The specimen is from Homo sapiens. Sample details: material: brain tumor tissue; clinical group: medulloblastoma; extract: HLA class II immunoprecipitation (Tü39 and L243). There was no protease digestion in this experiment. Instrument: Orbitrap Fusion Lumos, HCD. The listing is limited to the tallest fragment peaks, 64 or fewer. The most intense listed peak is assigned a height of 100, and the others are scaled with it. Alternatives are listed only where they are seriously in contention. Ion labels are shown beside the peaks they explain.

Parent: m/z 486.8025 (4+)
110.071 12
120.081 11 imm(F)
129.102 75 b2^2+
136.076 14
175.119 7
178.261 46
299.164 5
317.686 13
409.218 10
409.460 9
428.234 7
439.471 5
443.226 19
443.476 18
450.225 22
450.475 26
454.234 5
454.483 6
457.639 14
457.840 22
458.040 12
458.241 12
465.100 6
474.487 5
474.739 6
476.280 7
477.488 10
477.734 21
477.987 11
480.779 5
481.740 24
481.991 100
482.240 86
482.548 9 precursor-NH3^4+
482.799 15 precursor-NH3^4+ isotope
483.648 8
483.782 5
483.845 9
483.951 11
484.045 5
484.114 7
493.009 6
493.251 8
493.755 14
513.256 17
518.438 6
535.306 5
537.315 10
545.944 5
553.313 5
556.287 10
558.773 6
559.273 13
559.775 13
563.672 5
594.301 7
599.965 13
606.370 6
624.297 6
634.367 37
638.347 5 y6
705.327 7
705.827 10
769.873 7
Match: KKKKRFSFKKSFKLSG - toss-up, 60% / another sequence or form - toss-up, 40%
Measured neutral mass: 1943.181 Da